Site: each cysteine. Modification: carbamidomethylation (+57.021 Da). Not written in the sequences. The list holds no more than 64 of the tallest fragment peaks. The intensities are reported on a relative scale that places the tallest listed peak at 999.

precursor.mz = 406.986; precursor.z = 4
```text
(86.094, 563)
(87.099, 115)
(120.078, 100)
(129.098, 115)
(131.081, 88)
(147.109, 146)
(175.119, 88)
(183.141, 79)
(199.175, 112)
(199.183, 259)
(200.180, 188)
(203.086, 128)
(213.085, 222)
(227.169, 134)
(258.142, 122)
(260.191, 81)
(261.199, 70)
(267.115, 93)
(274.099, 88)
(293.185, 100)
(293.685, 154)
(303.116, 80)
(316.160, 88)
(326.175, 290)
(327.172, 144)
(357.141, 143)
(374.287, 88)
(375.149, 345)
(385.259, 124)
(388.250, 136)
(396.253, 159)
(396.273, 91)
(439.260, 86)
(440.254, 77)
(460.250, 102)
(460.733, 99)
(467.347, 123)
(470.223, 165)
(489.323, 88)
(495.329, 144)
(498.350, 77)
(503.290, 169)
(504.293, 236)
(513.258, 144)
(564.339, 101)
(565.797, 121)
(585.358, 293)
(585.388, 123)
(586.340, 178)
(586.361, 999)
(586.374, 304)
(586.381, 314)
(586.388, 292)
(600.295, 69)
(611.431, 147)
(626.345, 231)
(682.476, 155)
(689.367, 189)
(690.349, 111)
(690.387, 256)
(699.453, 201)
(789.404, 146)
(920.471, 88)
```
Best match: KIPGVPIMYISNHR (confidence 0.99)
PTMs: none; Monoisotopic mass: 1623.8919 Da; Matched intensity: 17%; Cleavages seen: 7 of 13; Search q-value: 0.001; From protein: rRNA-processing protein FCF1 homolog (FCF1, Q9Y324); Protein positions: 170-183; Protein's organism: Homo sapiens; Precursor neutral mass: 1623.915 Da; Order not fixed by the main ion series: K1-G4, P6-I7, S11-H13
Matched peaks: 86.09 [L/I immonium]; 87.10 [L/I immonium isotope]; 175.12 [y1]; 396.25 [b4]; 460.73 [y7 2+]; 495.33 [b5]; 513.26 [y4]; 565.80 [y9 2+]; 626.35 [y5]; 789.40 [y6]

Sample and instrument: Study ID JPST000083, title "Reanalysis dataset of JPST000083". Biological source: Homo sapiens. Sample details: strain: 414C2 induced pluripotent stem cell line; material: cells. Enzyme used for proteolysis: trypsin. Acquisition instrument: TripleTOF 5600.